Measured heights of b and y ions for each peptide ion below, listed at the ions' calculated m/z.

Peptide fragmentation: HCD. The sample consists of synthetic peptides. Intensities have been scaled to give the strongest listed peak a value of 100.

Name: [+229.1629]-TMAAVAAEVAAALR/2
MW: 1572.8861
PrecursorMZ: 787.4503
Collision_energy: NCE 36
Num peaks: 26
175.119 91 y1
288.203 8 y2
331.218 93 b1
359.240 10 y3
430.277 10 y4
462.258 77 b2
501.314 14 y5
533.295 86 b3
600.383 56 y6
604.333 100 b4
703.401 80 b5
729.425 11 y7
774.438 54 b6
800.462 32 y8
845.475 31 b7
871.500 67 y9
970.568 41 y10
974.518 55 b8
1041.605 46 y11
1073.586 18 b9
1112.642 49 y12
1144.623 12 b10
1215.661 9 b11
1243.683 40 y13
1286.698 5 b12
1399.782 5 b13

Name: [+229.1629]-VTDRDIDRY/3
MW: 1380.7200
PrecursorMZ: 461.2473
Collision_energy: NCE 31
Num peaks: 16
182.081 7 y1
329.239 18 b1
338.182 47 y2
351.211 14 b4 2+
408.724 44 b5 2+
419.214 62 y6 2+
430.286 15 b2
453.209 30 y3
465.266 11 b6 2+
476.728 3 y7 2+
522.780 100 b7 2+
527.252 9 y8 2+
545.313 64 b3
566.293 31 y4
600.830 1 b8 2+
681.320 28 y5

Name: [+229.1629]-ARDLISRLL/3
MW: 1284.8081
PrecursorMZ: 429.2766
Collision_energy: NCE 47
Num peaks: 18
132.102 12 y1
229.158 25 b2 2+
245.186 12 y2
286.671 100 b3 2+
301.207 32 b1
343.213 26 b4 2+
399.755 10 b5 2+
401.287 6 y3
443.271 9 b6 2+
457.308 3 b2
488.319 75 y4
572.335 6 b3
601.403 28 y5
685.419 6 b4
714.487 10 y6
798.503 2 b5
829.514 5 y7
885.536 3 b6

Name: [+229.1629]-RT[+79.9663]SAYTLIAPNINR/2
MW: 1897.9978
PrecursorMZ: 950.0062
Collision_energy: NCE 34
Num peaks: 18
175.119 93 y1
289.162 19 y2
386.271 79 b1
402.246 16 y3
608.320 18 b8 2+
613.342 67 y5
643.839 8 b9 2+
684.379 65 y6
725.354 10 b4
805.929 7 b12 2+
862.950 11 b13 2+
1011.595 33 y9
1174.658 32 y10
1215.634 20 b8
1245.695 27 y11
1286.671 19 b9
1332.727 100 y12
1610.850 9 b12

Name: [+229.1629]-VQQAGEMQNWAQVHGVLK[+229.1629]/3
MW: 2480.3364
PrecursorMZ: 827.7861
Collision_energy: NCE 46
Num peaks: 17
329.239 46 b1
376.276 67 y1
391.758 7 y5 2+
457.297 54 b2
489.360 51 y2
585.356 62 b3
588.428 15 y3
645.450 59 y4
656.393 41 b4
713.414 40 b5
782.509 18 y5
842.457 100 b6
881.577 3 y6
973.497 24 b7
1080.673 1 y8
1101.556 12 b8
1215.599 17 b9

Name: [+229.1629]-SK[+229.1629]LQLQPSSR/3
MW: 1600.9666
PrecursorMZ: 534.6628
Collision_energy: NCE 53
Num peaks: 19
175.119 97 y1
223.622 2 y4 2+
262.151 18 y2
317.202 32 b1
337.734 48 b2 2+
349.183 11 y3
394.276 66 b3 2+
446.236 59 y4
458.305 100 b4 2+
514.847 13 b5 2+
574.294 6 y5
578.876 3 b6 2+
674.460 6 b2
687.378 8 y6
714.435 2 b9 2+
787.544 4 b3
815.437 7 y7
915.603 4 b4
928.521 5 y8

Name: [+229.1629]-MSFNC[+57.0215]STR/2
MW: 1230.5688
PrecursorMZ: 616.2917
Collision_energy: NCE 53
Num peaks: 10
175.119 76 y1
262.118 26 y4 2+
276.167 12 y2
361.211 60 b1
363.199 8 y3
448.243 100 b2
523.229 3 y4
595.311 25 b3
637.272 3 y5
709.354 19 b4

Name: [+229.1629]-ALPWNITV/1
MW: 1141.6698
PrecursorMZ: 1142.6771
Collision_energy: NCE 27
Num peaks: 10
219.134 1 y2
301.207 18 b1
414.291 100 b2
511.344 5 b3
697.423 21 b4
729.393 36 y6
811.466 46 b5
842.477 14 y7
924.550 62 b6
1025.598 24 b7

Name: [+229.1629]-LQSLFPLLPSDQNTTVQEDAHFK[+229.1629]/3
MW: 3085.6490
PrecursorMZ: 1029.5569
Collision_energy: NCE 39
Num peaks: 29
330.705 6 y3 2+
343.254 12 b1
366.224 3 y4 2+
376.276 30 y1
423.737 1 y5 2+
471.313 16 b2
488.258 2 y6 2+
523.344 44 y2
552.288 2 y7 2+
558.345 29 b3
601.822 3 y8 2+
652.346 3 y9 2+
660.403 26 y3
671.429 65 b4
702.870 2 y10 2+
731.440 27 y4
818.497 100 b5
846.467 11 y5
915.550 7 b6
973.476 4 y15 2+
975.510 13 y6
1028.634 34 b7
1086.560 9 y17 2+
1103.568 12 y7
1141.718 26 b8
1202.637 7 y8
1303.684 6 y9
1404.732 3 y10
1518.775 1 y11

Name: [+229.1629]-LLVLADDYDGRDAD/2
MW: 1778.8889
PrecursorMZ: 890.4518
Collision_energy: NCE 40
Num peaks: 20
134.045 2 y1
343.254 86 b1
456.338 81 b2
476.210 4 y4
533.231 100 y5
555.407 57 b3
648.258 7 y6
668.491 22 b4
739.528 9 b5
788.414 7 b12 2+
811.322 44 y7
854.555 9 b6
926.349 23 y8
969.582 18 b7
1041.376 4 y9
1112.413 6 y10
1225.497 8 y11
1247.672 4 b9
1324.565 6 y12
1437.649 8 y13